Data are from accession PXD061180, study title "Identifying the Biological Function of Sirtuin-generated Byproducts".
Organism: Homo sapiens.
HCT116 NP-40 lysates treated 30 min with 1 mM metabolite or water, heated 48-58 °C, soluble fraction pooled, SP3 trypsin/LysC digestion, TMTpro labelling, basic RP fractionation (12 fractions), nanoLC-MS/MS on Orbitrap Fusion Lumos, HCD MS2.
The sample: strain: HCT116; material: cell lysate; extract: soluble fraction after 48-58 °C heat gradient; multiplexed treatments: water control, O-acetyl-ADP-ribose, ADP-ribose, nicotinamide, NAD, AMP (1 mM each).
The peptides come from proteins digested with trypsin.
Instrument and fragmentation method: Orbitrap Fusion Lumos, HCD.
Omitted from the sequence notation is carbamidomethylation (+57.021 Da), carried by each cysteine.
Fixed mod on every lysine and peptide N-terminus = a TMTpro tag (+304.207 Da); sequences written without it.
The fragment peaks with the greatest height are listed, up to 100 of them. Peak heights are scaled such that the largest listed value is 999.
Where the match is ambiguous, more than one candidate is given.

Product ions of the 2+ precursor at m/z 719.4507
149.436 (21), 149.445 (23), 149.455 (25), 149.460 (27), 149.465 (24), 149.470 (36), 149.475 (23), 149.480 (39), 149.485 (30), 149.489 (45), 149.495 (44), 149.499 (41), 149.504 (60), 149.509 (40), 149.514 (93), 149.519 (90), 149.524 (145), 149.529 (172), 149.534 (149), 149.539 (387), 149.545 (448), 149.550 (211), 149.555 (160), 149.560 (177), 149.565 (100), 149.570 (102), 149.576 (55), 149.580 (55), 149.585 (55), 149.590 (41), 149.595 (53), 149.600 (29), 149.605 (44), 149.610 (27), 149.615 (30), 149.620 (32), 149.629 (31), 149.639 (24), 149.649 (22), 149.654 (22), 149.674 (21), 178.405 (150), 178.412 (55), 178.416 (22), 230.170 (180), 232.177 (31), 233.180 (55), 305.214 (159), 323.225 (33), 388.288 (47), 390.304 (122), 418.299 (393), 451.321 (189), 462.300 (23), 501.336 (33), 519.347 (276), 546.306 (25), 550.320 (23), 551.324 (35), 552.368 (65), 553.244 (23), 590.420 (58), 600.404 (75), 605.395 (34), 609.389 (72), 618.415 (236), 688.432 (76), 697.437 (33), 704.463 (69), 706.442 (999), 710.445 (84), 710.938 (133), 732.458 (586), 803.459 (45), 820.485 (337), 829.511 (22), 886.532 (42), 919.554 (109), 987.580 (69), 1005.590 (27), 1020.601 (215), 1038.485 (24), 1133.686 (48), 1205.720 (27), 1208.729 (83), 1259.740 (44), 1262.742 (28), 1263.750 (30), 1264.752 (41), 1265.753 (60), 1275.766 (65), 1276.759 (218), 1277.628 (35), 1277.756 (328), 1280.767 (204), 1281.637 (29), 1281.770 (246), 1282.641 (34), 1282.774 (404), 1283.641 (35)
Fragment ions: intact tag at 305.214; a1 at 390.304; b1 at 418.299; y1 at 451.321; b2-H2O at 501.336; b2 at 519.347; y2 at 552.368; a3 at 590.420; b3-H2O at 600.404; y3 at 609.389; b3 at 618.415; y4-H2O at 688.432; a4 at 704.463; y4 at 706.442; precursor-H2O++ at 710.445; precursor-NH3++ at 710.938; b4 at 732.458; y5-NH3 at 803.459; y5 at 820.485; b5 at 829.511; b6 at 886.532; y6 at 919.554; b7 at 987.580; y7 at 1020.601
Sequence: LTVNPGTK - 0.99
Modifications: only the fixed ones
Calculated monoisotopic mass: 1436.8848 Da
Intensity explained: 43%
Bond coverage: 7 of 7
Protein: Poly [ADP-ribose] polymerase 1 (PARP1, P09874)
Position in protein: 655-662
Order not fixed by the main ion series: none